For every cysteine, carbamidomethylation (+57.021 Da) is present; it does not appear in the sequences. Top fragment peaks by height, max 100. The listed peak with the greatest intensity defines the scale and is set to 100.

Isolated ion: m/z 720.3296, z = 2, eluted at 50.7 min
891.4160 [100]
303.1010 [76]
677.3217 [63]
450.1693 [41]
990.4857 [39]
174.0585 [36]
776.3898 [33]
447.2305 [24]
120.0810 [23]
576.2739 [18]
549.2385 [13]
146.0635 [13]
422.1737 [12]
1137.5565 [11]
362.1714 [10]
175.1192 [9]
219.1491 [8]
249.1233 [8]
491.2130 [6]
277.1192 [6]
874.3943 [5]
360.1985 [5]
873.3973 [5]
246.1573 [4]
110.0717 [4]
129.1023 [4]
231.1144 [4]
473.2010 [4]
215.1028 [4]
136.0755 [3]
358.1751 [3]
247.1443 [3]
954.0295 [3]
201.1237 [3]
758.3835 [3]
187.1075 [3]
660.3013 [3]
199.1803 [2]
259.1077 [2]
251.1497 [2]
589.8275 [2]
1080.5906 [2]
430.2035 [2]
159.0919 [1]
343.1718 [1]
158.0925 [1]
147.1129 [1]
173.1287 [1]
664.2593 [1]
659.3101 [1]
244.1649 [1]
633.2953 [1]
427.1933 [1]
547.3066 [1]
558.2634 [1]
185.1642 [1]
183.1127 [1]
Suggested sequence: [+42.0106]-MEFVDVTESNAR, secure, 99%
Mods: acetylation on the N-terminus
Elemental formula: C60H94N16O23S
Theoretical neutral mass: 1438.6398 Da
Mass error: +3.3 ppm
Source protein: Glutamine amidotransferase-like class 1 domain-containing protein 1 (GATD1, Q8NB37)
Stretches of unproven order: none
Ions assigned: {"120.0810": "F immonium", "146.0635": "a(1)", "158.0925": "y(1)-NH3", "173.1287": "internal VT-CO", "174.0585": "b(1)", "175.1192": "y(1)", "183.1127": "internal VT-H2O", "187.1075": "internal VD-CO", "201.1237": "internal VT", "215.1028": "internal VD", "219.1491": "internal FV-CO", "246.1573": "y(2)", "247.1443": "internal FV", "249.1233": "internal EF-CO", "259.1077": "internal EF-H2O", "277.1192": "internal EF", "303.1010": "b(2)", "343.1718": "y(3)-NH3", "360.1985": "y(3)", "362.1714": "internal FVD", "422.1737": "a(3)", "430.2035": "y(4)-NH3", "447.2305": "y(4)", "450.1693": "b(3)", "491.2130": "internal EFVD", "549.2385": "b(4)", "558.2634": "y(5)-H2O", "576.2739": "y(5)", "659.3101": "y(6)-H2O", "660.3013": "y(6)-NH3", "664.2593": "b(5)", "677.3217": "y(6)", "758.3835": "y(7)-H2O", "776.3898": "y(7)", "874.3943": "y(8)-NH3", "891.4160": "y(8)", "990.4857": "y(9)", "1137.5565": "y(10)"}

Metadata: The sample under study is from Homo sapiens. Note that fragmentation was by HCD.